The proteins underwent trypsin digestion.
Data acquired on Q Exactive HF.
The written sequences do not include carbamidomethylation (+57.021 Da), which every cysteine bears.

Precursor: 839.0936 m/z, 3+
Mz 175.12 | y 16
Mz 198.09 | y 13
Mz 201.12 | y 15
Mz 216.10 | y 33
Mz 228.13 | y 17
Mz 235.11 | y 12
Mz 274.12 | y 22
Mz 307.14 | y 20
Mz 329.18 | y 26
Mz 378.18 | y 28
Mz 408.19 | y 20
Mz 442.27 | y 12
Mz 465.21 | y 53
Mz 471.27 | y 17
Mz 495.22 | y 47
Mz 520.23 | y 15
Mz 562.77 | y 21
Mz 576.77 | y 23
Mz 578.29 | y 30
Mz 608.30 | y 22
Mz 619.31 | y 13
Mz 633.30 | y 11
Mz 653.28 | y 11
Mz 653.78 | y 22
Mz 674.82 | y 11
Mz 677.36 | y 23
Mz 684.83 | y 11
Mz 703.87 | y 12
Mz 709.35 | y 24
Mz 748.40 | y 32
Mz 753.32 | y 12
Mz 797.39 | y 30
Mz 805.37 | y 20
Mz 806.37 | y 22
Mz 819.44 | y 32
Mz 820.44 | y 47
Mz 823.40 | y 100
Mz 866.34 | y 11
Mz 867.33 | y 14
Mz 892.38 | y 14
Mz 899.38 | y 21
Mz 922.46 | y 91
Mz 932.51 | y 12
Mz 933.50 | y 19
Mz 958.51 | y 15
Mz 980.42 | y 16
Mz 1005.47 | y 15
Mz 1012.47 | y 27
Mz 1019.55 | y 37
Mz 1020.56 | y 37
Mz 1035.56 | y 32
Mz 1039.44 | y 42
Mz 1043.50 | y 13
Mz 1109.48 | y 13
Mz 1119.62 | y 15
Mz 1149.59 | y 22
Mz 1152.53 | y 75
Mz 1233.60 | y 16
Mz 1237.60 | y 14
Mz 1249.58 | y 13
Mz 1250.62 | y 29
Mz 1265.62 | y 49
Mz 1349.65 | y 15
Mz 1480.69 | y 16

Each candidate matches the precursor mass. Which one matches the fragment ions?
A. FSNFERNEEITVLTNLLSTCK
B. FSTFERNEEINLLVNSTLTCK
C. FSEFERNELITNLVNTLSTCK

FSEFERNELITNLVNTLSTCK, candidate C.

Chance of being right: 90%
Peak annotations: 198.09 (TN-H2O internal), 201.12 (LS internal), 216.10 (TN internal), 228.13 (NL internal), 235.11 (b2), 307.14 (y2), 329.18 (ITN internal), 408.19 (y3), 495.22 (y4), 520.23 (b8++), 576.77 (b9++), 608.30 (y5), 633.30 (b10++), 674.82 (b11-H2O++), 709.35 (y6), 797.39 (b13++), 806.37 (y7-NH3), 823.40 (y7), 892.38 (b7-H2O), 922.46 (y8), 1035.56 (y9), 1039.44 (b8), 1149.59 (y10), 1152.53 (b9), 1233.60 (y11-NH3), 1250.62 (y11), 1265.62 (b10), 1349.65 (b11-NH3), 1480.69 (b12)